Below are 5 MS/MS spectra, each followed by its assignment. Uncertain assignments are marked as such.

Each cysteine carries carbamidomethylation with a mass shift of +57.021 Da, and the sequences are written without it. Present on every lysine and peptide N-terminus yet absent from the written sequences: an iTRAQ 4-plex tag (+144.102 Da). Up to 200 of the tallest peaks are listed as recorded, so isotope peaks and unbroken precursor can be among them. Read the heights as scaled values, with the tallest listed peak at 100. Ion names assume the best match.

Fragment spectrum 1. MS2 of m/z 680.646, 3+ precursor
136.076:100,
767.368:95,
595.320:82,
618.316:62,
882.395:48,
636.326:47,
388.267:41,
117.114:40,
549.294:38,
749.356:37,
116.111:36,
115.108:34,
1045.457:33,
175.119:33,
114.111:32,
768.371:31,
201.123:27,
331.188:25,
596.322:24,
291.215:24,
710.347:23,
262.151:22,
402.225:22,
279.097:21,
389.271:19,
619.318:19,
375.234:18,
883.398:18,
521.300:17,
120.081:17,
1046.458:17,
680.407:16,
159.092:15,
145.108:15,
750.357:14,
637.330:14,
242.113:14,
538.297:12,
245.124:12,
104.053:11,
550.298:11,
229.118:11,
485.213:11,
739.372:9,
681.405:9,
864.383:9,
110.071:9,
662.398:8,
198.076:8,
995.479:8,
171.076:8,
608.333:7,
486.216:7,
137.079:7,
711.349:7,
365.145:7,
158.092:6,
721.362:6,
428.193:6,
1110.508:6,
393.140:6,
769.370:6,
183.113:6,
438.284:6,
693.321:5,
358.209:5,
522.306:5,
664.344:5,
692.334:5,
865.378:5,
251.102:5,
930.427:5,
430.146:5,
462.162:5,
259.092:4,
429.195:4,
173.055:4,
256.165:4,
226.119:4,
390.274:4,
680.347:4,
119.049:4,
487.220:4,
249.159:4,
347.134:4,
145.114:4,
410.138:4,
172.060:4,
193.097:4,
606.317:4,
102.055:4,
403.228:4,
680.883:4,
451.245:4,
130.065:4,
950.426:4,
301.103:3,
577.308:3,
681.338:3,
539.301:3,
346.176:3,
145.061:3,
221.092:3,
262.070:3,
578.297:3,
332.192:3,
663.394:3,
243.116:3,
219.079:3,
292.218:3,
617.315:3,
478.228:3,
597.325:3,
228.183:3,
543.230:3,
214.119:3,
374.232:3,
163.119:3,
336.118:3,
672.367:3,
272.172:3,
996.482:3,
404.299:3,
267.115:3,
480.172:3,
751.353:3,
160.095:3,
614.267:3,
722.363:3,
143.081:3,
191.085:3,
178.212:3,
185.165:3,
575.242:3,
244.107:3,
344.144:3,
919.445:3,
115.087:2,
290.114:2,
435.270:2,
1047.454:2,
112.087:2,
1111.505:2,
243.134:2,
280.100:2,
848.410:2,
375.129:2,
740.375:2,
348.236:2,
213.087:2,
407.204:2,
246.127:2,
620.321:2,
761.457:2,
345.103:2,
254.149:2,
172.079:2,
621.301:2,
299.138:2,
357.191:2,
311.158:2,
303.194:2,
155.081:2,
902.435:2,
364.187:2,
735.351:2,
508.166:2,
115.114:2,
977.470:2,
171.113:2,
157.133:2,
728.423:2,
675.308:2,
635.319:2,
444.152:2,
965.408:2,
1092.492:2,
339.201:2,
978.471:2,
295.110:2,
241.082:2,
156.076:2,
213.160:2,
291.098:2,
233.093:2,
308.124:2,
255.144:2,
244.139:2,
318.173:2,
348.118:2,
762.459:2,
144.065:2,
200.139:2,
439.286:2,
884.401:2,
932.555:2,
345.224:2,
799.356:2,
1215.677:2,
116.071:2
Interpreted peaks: y1+ at 175.119, y2+ at 262.151, y3+ at 375.234, y4+ at 538.297, y5+ at 595.320, y6+ at 710.347, y8+ at 882.395, y9+ at 995.479, y10+ at 1110.508, b1+ at 331.188, b2+ at 402.225, b3+ at 549.294, b4+ at 636.326, b5+ at 767.368, b6+ at 930.427, b7+ at 1045.457, y1-NH3+ at 158.092, y2-H2O+ at 244.139, y2-NH3+ at 245.124, y3-NH3+ at 358.209, y5-H2O+ at 577.308, y5-NH3+ at 578.297, y6-H2O+ at 692.334, y6-NH3+ at 693.321, y8-H2O+ at 864.383, y9-H2O+ at 977.470, y10-H2O+ at 1092.492, b4-H2O+ at 618.316, b5-H2O+ at 749.356, a1+ at 303.194, a2+ at 374.232, a3+ at 521.300, a4+ at 608.333, a5+ at 739.372, a6+ at 902.435, internal DG-CO at 145.061, internal DG at 173.055, internal IS-H2O at 183.113, internal SM-CO at 191.085, internal GY-CO at 193.097, internal IS at 201.123, internal SM at 219.079, internal GY at 221.092, internal DL at 229.118, internal YD-CO at 251.102, internal MY-CO at 267.115, internal YD at 279.097, internal MY at 295.110, internal N(+0.98)GY at 336.118, internal DLD at 344.144, internal DGN(+0.98)G at 345.103, internal YIS-H2O at 346.176, internal YIS at 364.187, internal GN(+0.98)GY at 393.140, internal MYD at 410.138, imm. M at 104.053, imm. R-NH3 at 112.087, imm. F at 120.081, imm. Y at 136.076, imm. W at 159.092, intact tag at 145.108, reporter at 114.111, reporter at 115.108, reporter at 115.114, reporter at 116.111, reporter at 117.114, imm. Y isotope at 137.079, imm. W isotope at 160.095, y2-NH3+ isotope at 246.127, internal YD isotope at 280.100, b1+ isotope at 332.192, b2+ isotope at 403.228, a3+ isotope at 522.306, y4+ isotope at 539.301, b3+ isotope at 550.298, y5+ isotope at 596.322, y5+ 2nd isotope at 597.325, b4-H2O+ isotope at 619.318, b4-H2O+ 2nd isotope at 620.321, b4+ isotope at 637.330, y6+ isotope at 711.349, a5+ isotope at 740.375, b5-H2O+ isotope at 750.357, b5+ isotope at 768.371, b5+ 2nd isotope at 769.370, y8+ isotope at 883.398, y8+ 2nd isotope at 884.401, y9-H2O+ isotope at 978.471, y9+ isotope at 996.482, b7+ isotope at 1046.458, b7+ 2nd isotope at 1047.454, y10+ isotope at 1111.505
Hits: {"WAFSMYDLDGN(+0.98)GYISR": "confident, 99%"}
Intensity explained: 75%
Backbone bonds with an ion: 14 of 15
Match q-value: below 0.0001
Observed mass: 2038.916 Da
Order not shown by the fragments: D9-G10

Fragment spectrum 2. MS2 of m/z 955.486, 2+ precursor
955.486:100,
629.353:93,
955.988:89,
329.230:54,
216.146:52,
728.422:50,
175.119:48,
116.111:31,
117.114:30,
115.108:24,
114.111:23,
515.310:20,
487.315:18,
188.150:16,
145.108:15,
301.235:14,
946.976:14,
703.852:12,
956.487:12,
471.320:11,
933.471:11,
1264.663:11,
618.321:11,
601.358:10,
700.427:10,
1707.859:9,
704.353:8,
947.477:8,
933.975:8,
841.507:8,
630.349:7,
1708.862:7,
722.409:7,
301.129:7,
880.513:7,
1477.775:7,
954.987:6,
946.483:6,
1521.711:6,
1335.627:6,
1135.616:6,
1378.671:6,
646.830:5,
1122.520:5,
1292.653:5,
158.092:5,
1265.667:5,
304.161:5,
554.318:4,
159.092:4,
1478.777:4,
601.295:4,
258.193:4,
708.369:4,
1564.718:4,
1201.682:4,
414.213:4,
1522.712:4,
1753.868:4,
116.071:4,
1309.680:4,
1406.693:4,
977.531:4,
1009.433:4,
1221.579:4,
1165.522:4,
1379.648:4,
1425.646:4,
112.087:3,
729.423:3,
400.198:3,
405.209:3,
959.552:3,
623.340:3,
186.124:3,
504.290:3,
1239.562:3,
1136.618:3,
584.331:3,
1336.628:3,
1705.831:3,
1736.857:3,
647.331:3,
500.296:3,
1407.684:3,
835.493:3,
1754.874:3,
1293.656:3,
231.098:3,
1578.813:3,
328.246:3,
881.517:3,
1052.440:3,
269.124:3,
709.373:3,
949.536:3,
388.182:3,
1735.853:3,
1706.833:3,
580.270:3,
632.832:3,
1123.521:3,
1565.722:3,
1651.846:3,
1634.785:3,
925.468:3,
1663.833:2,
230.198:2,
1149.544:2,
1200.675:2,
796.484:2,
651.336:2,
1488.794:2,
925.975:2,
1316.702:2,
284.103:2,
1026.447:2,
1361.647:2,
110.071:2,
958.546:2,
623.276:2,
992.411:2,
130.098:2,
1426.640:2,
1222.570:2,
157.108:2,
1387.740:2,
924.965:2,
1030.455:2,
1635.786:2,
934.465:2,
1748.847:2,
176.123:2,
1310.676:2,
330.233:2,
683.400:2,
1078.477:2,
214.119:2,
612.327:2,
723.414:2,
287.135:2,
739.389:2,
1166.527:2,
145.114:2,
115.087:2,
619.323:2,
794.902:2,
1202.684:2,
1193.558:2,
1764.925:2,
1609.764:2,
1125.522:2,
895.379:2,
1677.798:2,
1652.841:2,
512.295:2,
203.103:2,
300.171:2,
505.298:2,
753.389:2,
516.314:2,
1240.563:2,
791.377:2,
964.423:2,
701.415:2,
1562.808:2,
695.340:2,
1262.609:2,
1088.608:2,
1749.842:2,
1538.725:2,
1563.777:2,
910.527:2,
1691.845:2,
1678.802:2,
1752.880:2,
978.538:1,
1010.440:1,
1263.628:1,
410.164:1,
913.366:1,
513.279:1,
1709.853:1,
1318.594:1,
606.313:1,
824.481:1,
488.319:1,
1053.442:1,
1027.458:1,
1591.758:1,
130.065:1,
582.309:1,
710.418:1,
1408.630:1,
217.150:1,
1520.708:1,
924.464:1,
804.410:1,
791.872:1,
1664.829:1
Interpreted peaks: y1+ at 175.119, y2+ at 304.161, y3+ at 405.209, y5+ at 618.321, y12++ at 791.377, b1+ at 216.146, b2+ at 329.230, b3+ at 515.310, b4+ at 629.353, b5+ at 728.422, b6+ at 841.507, b9+ at 1292.653, b10+ at 1406.693, b13+ at 1735.853, y1-H2O+ at 157.108, y1-NH3+ at 158.092, y2-NH3+ at 287.135, y3-NH3+ at 388.182, y5-NH3+ at 601.295, y8-NH3+ at 1052.440, y9-NH3+ at 1165.522, y12-NH3+ at 1564.718, y13-NH3+ at 1677.798, b4-NH3+ at 612.327, b6-NH3+ at 824.481, a1+ at 188.150, a2+ at 301.235, a3+ at 487.315, a4+ at 601.358, a5+ at 700.427, a9+ at 1264.663, a13+ at 1707.859, precursor-H2O++ at 946.483, precursor-NH3++ at 946.976, precursor++ at 955.486, internal NV-CO at 186.124, internal TE-CO at 203.103, internal NV at 214.119, internal TE at 231.098, internal IW at 300.171, internal WN at 301.129, internal WNV at 400.198, internal IWN at 414.213, internal IWNV at 513.279, imm. R-NH3 at 112.087, imm. W at 159.092, intact tag at 145.108, reporter at 114.111, reporter at 115.108, reporter at 116.111, reporter at 117.114, y1+ isotope at 176.123, b1+ isotope at 217.150, b2+ isotope at 330.233, a3+ isotope at 488.319, b3+ isotope at 516.314, y5+ isotope at 619.323, b5+ isotope at 729.423, y12++ isotope at 791.872, precursor-NH3++ isotope at 947.477, precursor++ isotope at 955.988, precursor++ 2nd isotope at 956.487, y8-NH3+ isotope at 1053.442, y9-NH3+ isotope at 1166.527, a9+ isotope at 1265.667, b9+ isotope at 1293.656, y12-NH3+ isotope at 1565.722, y13-NH3+ isotope at 1678.802, a13+ isotope at 1708.862, a13+ 2nd isotope at 1709.853, b13+ isotope at 1736.857
Hits: {"AIWNVINWENVTER, carrying a sodium ion in place of a proton (+21.982 Da) at an undetermined site": "fairly confident, 90%"}
Taxon: Mus musculus
Observed mass: 1908.957 Da

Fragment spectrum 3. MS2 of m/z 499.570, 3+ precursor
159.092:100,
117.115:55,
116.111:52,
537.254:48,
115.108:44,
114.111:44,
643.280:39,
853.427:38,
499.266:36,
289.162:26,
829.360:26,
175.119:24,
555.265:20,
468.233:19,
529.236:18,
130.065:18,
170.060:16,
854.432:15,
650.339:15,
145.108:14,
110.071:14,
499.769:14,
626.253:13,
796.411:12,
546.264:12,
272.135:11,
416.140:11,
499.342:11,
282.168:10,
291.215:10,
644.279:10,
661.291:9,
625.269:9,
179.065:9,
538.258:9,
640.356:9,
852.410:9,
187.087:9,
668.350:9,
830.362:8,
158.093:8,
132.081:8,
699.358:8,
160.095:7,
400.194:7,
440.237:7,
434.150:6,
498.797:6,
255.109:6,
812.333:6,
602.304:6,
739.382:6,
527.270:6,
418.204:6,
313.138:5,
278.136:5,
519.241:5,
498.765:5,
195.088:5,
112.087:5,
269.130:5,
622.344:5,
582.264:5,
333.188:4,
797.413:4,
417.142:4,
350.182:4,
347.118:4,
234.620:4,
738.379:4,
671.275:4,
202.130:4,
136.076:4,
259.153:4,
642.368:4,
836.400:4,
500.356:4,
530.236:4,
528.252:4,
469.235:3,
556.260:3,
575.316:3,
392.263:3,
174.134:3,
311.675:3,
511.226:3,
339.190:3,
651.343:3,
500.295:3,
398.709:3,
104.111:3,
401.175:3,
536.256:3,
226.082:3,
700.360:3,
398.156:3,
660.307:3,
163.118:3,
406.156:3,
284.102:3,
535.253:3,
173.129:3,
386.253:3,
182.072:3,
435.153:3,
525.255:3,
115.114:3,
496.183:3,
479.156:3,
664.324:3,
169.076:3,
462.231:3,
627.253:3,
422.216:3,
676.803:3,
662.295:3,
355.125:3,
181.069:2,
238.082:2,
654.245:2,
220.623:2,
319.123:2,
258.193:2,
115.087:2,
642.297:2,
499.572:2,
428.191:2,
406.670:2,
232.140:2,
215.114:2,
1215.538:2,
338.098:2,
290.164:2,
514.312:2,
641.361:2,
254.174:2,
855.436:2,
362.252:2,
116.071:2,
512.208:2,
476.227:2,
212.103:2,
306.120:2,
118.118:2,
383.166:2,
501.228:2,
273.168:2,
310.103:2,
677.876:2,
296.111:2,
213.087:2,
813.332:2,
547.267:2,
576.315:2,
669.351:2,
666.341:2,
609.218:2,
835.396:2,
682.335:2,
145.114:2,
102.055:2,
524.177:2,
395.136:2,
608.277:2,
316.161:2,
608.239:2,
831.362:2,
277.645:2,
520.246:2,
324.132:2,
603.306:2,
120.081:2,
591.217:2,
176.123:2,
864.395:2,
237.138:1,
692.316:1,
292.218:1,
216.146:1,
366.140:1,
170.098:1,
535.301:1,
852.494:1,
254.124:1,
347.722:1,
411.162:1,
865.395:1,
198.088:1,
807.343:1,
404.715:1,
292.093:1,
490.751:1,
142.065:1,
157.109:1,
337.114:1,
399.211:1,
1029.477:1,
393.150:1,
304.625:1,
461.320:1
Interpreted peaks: y1+ at 175.119, y2+ at 289.162, y3+ at 418.204, y4+ at 546.264, y5+ at 643.280, y6+ at 829.360, y8+ at 1029.477, y10+ at 1215.538, y10++ at 608.277, b1+ at 282.168, b2+ at 339.190, b2++ at 170.098, b3+ at 468.233, b3++ at 234.620, b4+ at 555.265, b4++ at 278.136, b5+ at 668.350, b7++ at 476.227, y1-H2O+ at 157.109, y1-NH3+ at 158.093, y2-NH3+ at 272.135, y3-H2O+ at 400.194, y3-NH3+ at 401.175, y4-H2O+ at 528.252, y4-NH3+ at 529.236, y5-H2O+ at 625.269, y5-NH3+ at 626.253, y5-H2O++ at 313.138, y6-NH3+ at 812.333, y6-NH3++ at 406.670, b4-H2O+ at 537.254, b4-H2O++ at 269.130, b5-H2O+ at 650.339, a1+ at 254.174, a3+ at 440.237, a4+ at 527.270, a5+ at 640.356, precursor+++ at 499.572, internal N(-17.03)Q-CO at 198.088, internal N(-17.03)Q at 226.082, internal WN(-17.03) at 284.102, internal N(-17.03)QE-H2O at 337.114, internal N(-17.03)QE at 355.125, imm. E at 102.055, imm. H at 110.071, imm. R-NH3 at 112.087, imm. W at 159.092, intact tag at 145.108, reporter at 114.111, reporter at 115.108, reporter at 115.114, reporter at 116.111, reporter at 117.115, reporter isotope at 118.118, imm. W isotope at 160.095, y1+ isotope at 176.123, y2+ isotope at 290.164, b3+ isotope at 469.235, y4-NH3+ isotope at 530.236, b4-H2O+ isotope at 538.258, y4+ isotope at 547.267, y5-NH3+ isotope at 627.253, a5+ isotope at 641.361, y5+ isotope at 644.279, b5-H2O+ isotope at 651.343, b5+ isotope at 669.351, y6-NH3+ isotope at 813.332, y6+ isotope at 830.362, y6+ 2nd isotope at 831.362
Hits: {"HGESLWN(-17.03)QENR": "leaning, 70%", "something unlisted": "doubtful, 30%"}
Observed mass: 1495.688 Da

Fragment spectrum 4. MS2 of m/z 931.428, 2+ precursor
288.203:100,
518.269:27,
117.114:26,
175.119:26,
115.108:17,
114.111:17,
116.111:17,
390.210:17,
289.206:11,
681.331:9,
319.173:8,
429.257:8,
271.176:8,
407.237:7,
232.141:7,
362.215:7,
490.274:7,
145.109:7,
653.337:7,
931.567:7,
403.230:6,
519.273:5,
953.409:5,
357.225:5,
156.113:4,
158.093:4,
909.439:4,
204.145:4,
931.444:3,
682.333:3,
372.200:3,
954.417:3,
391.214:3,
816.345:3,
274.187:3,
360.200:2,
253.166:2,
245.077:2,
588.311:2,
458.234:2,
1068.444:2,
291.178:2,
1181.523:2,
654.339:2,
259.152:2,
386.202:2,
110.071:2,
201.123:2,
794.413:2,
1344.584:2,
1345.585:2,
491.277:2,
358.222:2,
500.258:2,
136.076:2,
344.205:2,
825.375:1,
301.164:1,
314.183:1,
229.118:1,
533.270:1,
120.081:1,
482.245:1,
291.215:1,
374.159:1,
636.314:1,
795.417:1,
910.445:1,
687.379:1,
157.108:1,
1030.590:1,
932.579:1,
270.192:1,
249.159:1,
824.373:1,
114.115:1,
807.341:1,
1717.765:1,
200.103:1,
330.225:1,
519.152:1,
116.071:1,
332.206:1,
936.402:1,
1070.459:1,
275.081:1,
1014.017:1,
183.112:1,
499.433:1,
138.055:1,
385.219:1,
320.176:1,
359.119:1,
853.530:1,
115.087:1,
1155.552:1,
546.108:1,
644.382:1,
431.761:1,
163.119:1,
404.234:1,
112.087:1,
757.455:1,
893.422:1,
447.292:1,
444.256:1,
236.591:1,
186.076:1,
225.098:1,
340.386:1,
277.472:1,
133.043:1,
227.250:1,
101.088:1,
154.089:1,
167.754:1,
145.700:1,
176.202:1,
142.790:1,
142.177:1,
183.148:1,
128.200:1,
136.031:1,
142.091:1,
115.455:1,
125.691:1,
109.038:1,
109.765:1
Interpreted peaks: y1+ at 175.119, y2+ at 288.203, y3+ at 403.230, y6+ at 824.373, y7+ at 953.409, y8+ at 1068.444, y9+ at 1181.523, y10+ at 1344.584, b1+ at 232.141, b2+ at 319.173, b3+ at 390.210, b4+ at 518.269, b5+ at 681.331, b6+ at 794.413, b7+ at 909.439, y1-H2O+ at 157.108, y1-NH3+ at 158.093, y2-H2O+ at 270.192, y2-NH3+ at 271.176, y3-H2O+ at 385.219, y3-NH3+ at 386.202, y4-NH3+ at 533.270, y6-NH3+ at 807.341, b2-H2O+ at 301.164, b3-H2O+ at 372.200, b4-H2O+ at 500.258, a1+ at 204.145, a2+ at 291.178, a3+ at 362.215, a4+ at 490.274, a5+ at 653.337, internal AQ at 200.103, internal ID-CO at 201.123, internal ID at 229.118, internal DE at 245.077, internal NC at 275.081, internal DEN at 359.119, internal DENC at 519.152, imm. R-NH3 at 112.087, imm. F at 120.081, imm. C(cam) at 133.043, imm. Y at 136.076, intact tag at 145.109, reporter at 114.111, reporter at 114.115, reporter at 115.108, reporter at 116.111, reporter at 117.114, y2+ isotope at 289.206, b2+ isotope at 320.176, b3+ isotope at 391.214, y3+ isotope at 404.234, a4+ isotope at 491.277, b4+ isotope at 519.273, a5+ isotope at 654.339, b5+ isotope at 682.333, b6+ isotope at 795.417, b7+ isotope at 910.445, y7+ isotope at 954.417, y10+ isotope at 1345.585
Hits: {"SSAQYIDENCFN(+0.98)LR": "confident, 99%"}
Intensity explained: 80%
Backbone bonds with an ion: 11 of 13
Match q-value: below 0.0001
Taxon: Mus musculus
Observed mass: 1860.841 Da
Order not shown by the fragments: N9-F11

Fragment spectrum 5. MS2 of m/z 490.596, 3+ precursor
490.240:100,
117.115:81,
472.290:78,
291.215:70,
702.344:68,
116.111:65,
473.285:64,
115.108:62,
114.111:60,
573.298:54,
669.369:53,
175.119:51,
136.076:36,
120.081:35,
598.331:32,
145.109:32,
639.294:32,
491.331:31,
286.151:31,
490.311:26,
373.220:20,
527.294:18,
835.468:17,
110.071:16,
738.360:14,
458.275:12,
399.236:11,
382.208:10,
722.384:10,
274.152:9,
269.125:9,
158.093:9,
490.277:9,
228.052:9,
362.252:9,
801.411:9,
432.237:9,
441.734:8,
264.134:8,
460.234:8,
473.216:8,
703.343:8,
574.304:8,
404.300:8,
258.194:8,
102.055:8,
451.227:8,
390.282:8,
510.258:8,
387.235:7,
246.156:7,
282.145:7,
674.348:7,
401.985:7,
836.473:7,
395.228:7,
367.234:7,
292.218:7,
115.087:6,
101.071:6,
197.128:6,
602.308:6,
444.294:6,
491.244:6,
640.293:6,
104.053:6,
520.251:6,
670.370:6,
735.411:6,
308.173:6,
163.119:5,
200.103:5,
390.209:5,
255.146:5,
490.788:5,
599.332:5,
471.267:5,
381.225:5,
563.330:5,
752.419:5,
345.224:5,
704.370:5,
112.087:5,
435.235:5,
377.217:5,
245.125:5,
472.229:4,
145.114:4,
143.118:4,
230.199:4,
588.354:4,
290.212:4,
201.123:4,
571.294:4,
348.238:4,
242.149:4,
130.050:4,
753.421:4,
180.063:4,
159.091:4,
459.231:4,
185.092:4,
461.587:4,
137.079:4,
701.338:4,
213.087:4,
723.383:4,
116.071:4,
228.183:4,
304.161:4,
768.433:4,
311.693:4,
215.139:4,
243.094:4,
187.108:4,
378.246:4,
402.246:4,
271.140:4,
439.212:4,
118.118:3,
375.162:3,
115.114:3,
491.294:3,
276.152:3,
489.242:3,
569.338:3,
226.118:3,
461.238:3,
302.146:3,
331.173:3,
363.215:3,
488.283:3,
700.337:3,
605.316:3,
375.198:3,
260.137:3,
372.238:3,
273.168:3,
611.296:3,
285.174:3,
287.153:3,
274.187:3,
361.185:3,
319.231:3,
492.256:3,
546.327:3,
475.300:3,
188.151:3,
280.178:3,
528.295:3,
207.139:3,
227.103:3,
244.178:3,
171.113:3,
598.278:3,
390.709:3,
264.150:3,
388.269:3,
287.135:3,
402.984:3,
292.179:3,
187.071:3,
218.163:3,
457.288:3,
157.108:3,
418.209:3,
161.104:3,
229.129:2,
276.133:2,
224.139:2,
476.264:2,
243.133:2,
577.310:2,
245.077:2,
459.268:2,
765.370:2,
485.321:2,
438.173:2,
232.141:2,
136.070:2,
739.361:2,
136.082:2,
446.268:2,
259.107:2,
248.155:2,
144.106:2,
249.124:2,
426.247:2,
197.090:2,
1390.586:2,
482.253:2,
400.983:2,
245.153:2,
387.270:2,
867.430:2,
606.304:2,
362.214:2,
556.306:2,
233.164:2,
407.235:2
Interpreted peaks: y1+ at 175.119, y2+ at 286.151, y3+ at 399.236, y4+ at 527.294, y4++ at 264.150, y5+ at 598.331, y6+ at 669.369, y7+ at 768.433, b1+ at 258.194, b2+ at 387.235, b3+ at 458.275, b4+ at 573.298, b5+ at 702.344, b6+ at 801.411, y1-H2O+ at 157.108, y1-NH3+ at 158.093, y2-NH3+ at 269.125, y3-H2O+ at 381.225, y3-NH3+ at 382.208, y4-H2O++ at 255.146, y11-NH3++ at 598.278, a1+ at 230.199, a5+ at 674.348, internal VAA at 242.149, internal AAQ at 271.140, imm. Q at 101.071, imm. E at 102.055, imm. R-NH3 at 112.087, intact tag at 145.109, reporter at 114.111, reporter at 115.108, reporter at 115.114, reporter at 116.111, reporter at 117.115, reporter isotope at 118.118, y2+ isotope at 287.153, y4+ isotope at 528.295, b4+ isotope at 574.304, y5+ isotope at 599.332, y6+ isotope at 670.370, b5+ isotope at 703.343
Hits: {"LEADEVAAQLE(-18.01)R": "fairly confident, 90%"}
Intensity explained: 41%
Backbone bonds with an ion: 11 of 11
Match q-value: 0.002
Taxon: Mus musculus
Observed mass: 1468.766 Da
Order not shown by the fragments: none

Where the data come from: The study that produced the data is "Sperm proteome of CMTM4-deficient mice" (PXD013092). Organism(s): Mus musculus. The sample: material: sperm; itraq mix: Cmtm4 knockout and wild type. Proteins were subjected to digestion with trypsin. Data were collected on Q Exactive.